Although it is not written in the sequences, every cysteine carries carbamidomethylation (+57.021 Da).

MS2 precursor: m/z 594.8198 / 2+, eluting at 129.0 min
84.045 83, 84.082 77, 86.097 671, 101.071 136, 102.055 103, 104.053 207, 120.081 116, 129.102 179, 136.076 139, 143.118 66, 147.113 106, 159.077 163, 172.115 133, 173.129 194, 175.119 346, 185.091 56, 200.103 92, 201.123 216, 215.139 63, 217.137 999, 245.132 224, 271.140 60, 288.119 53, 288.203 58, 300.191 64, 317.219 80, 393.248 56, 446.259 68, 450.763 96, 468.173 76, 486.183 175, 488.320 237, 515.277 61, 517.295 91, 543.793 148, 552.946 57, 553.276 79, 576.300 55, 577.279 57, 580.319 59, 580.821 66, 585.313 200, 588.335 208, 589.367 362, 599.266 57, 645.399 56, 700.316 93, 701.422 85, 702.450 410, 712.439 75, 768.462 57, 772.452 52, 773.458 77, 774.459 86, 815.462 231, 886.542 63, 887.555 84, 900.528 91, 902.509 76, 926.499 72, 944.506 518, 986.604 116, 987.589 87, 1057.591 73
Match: MIENLAAEGLK
Est. probability: 99%
Modifications: none
Precursor mass error: +2.6 ppm
Bonds covered: 9 of 10
Measured neutral mass: 1187.625 Da
Order not fixed by the main ion series: G9-L10
Peak labels:
217.137 → a2
86.097 → Imm-L/I
944.506 → y9
815.462 → y8
245.132 → b2
588.335 → y6
104.053 → Imm-M
129.102 → y1-H2O
147.113 → y1
102.055 → Imm-E
517.295 → y5
701.422 → y7
84.045 → Imm-E-H2O
317.219 → y3
84.082 → Imm-K-NH3
1057.591 → y10
926.499 → y9-H2O
446.259 → y4
300.191 → y3-NH3

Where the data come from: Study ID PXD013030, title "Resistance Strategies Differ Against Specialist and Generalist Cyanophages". Sample conditions: organism: Synechococcus; treatment: cyanophage infection. Enzyme used for proteolysis: trypsin. Run on Q Exactive, fragmented with HCD.